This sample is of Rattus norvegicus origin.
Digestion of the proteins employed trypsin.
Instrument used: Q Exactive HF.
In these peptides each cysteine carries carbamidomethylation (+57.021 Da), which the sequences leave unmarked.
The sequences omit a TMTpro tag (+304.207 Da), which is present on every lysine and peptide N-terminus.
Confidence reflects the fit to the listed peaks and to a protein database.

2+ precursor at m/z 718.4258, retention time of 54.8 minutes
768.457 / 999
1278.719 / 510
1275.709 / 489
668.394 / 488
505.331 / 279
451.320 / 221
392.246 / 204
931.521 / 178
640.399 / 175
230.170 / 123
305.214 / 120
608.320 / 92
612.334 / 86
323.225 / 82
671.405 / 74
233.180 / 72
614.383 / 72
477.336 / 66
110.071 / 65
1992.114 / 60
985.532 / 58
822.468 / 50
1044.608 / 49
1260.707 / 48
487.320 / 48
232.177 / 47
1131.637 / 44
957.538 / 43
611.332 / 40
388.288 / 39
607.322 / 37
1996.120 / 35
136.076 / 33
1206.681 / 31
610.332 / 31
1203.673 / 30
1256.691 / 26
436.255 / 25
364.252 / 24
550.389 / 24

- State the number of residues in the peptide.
  A total of 7 residues.

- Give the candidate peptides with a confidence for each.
  SLYPGYK (99%)

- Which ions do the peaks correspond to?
  768.457 y4; 668.394 b3; 505.331 b2; 451.320 y1; 392.246 b1; 931.521 y5; 640.399 a3; 305.214 whole tag; 671.405 y3; 614.383 y2; 477.336 a2; 985.532 b6; 822.468 b5; 1044.608 y6; 487.320 b2-H2O; 957.538 a6; 136.076 immonium Y; 364.252 a1

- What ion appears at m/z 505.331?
  What appears at m/z 505.331 is b2, namely the first 2 residues (SL), charge 1+.

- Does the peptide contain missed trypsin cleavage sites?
  Missed sites: 0.

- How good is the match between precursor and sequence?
  With a calculated m/z of 718.4257, the error comes to +0.2 ppm.

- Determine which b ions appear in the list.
  b1, b2, b3, b5 and b6.